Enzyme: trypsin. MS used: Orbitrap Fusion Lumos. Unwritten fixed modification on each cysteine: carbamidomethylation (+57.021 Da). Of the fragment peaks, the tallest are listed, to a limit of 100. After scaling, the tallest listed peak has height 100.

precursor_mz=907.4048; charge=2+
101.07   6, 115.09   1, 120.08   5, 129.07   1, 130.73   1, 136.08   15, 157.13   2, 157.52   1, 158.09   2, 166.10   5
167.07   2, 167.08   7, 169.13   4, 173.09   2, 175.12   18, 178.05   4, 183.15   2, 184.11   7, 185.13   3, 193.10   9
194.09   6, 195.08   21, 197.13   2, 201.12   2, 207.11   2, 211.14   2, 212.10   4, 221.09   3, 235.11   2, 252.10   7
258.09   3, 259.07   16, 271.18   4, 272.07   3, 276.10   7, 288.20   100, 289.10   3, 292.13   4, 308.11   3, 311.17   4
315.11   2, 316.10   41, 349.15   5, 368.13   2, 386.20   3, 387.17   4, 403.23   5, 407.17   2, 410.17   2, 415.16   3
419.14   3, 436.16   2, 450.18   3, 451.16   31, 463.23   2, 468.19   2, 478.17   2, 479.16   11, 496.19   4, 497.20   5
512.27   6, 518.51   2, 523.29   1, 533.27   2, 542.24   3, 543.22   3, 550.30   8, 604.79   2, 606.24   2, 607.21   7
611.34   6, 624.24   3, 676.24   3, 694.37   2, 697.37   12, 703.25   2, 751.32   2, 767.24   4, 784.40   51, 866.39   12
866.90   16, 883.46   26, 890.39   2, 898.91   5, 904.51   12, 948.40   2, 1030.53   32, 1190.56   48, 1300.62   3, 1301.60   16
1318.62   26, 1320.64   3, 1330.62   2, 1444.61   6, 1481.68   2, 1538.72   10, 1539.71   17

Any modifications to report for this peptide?
Yes, it is modified: oxidation on M2.

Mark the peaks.
y1 = 175.12, y2 = 288.20, y3 = 403.23, y4 = 550.30, y5 = 697.37, y6 = 784.40, y7 = 883.46, y8 = 1030.53, y9 = 1190.56, y10 = 1318.62, y11 = 1481.68, y12 = 1538.72, b2 = 276.10, b4 = 496.19, b5 = 624.24, y1-17 = 158.09, y2-17 = 271.18, y3-17 = 386.20, y4-17 = 533.27, y10-18 = 1300.62, y10-17 = 1301.60, b2-64 = 212.10, b2-18 = 258.09, b2-17 = 259.07, b3-18 = 315.11, b3-17 = 316.10, b4-18 = 478.17, b4-17 = 479.16, b5-17 = 607.21, b6-17 = 767.24, a1 = 101.07, a4 = 468.19, internal GY-28 = 193.10, internal SF-28 = 207.11, internal GY = 221.09, internal SF = 235.11, internal QC = 289.10, internal YQ = 292.13, internal CF = 308.11, internal GYQ = 349.15, internal FFD = 410.17, internal QCF = 436.16, immonium F = 120.08, immonium Y = 136.08

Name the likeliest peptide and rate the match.
1) QM[+15.9949]GYQCFVSFFDLR (99%)

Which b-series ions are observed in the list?
b2, b4 and b5.